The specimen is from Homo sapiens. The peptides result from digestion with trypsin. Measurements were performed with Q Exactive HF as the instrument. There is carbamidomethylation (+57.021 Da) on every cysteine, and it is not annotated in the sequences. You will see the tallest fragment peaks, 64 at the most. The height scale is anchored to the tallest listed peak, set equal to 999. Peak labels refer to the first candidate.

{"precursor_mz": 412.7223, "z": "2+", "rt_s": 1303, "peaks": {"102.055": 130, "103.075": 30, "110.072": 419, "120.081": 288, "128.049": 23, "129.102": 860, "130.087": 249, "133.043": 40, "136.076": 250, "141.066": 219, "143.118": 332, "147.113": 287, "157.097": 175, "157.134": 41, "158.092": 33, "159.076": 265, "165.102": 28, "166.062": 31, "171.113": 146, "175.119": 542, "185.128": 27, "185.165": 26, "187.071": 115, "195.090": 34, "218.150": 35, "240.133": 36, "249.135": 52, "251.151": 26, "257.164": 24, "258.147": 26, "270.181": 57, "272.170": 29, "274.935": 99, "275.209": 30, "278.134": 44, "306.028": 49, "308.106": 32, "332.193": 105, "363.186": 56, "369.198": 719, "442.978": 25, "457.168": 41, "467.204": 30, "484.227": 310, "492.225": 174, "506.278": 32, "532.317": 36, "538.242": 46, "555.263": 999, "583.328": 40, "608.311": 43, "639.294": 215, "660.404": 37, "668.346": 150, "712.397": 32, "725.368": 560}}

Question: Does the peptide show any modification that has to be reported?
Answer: No.

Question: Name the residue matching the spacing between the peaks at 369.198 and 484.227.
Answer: Taking the difference yields 115.029, in agreement with aspartate (D), residue mass 115.027.

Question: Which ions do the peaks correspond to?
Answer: y1 +R (175.119), y3 +GH (369.198), y4 +D (484.227), y5 +A (555.263), y5^2 (278.134), y6 +I (668.346), y7 +G (725.368), y7^2 (363.186), b2 +VG (157.097), b3 +I (270.181), y1-17 (158.092), y4-17 (467.204), y5-17 (538.242), a2 (129.102), int. GI-28 (143.118), int. IA-28 (157.134), int. AD-28 (159.076), int. GI (171.113), int. IA (185.128), int. AD (187.071), imm(H) (110.072)

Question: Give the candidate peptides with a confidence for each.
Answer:
#1 VGIADGHR	high

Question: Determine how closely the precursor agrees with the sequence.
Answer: Expected m/z 412.7223; deviation 0.0 ppm.

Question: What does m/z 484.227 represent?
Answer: The ion observed at m/z 484.227 is y4. It represents the last 4 residues (DGHR), charge 1+.

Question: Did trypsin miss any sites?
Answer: No.

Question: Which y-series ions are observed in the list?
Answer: y1, y3, y4, y5, y6 and y7.